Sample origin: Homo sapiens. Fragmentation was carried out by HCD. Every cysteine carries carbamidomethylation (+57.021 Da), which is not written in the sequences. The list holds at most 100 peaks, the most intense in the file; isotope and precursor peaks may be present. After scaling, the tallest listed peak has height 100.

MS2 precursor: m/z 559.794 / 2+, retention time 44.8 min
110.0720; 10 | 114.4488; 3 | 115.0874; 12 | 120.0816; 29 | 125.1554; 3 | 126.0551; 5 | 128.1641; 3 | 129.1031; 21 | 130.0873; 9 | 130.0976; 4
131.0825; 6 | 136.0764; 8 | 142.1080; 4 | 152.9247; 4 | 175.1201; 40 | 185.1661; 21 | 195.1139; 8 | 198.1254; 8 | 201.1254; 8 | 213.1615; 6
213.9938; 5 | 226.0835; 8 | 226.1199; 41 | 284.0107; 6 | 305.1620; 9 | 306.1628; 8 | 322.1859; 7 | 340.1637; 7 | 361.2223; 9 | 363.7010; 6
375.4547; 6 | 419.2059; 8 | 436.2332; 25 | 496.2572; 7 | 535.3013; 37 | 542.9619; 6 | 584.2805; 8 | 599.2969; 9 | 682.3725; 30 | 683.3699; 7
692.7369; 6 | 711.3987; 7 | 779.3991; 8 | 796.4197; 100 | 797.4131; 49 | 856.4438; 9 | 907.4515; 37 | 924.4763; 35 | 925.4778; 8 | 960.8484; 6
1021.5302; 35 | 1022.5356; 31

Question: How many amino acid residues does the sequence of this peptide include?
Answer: Number of residues: 9.

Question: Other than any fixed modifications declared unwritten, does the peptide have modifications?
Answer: No, none to report.

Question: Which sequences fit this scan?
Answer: PPQNFVNFR
Confidence: 0.99

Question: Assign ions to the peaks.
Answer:
175.1201  y1
322.1859  y2
436.2332  y3
535.3013  y4
682.3725  y5
796.4197  y6
924.4763  y7
1021.5302  y8
195.1139  b2
584.2805  b5
907.4515  y7-NH3
305.1620  b3-H2O
419.2059  b4-H2O
198.1254  internal PQ-CO
226.1199  internal PQ
340.1637  internal PQN
120.0816  F immonium
683.3699  y5 M+1
925.4778  y7 M+1
1022.5356  y8 M+1

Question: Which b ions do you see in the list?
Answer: b2 and b5.

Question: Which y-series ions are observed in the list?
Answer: y1, y2, y3, y4, y5, y6, y7 and y8.

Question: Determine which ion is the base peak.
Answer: At m/z 796.4197 the ion is y6, which denotes the last 6 residues (NFVNFR), charge 1+.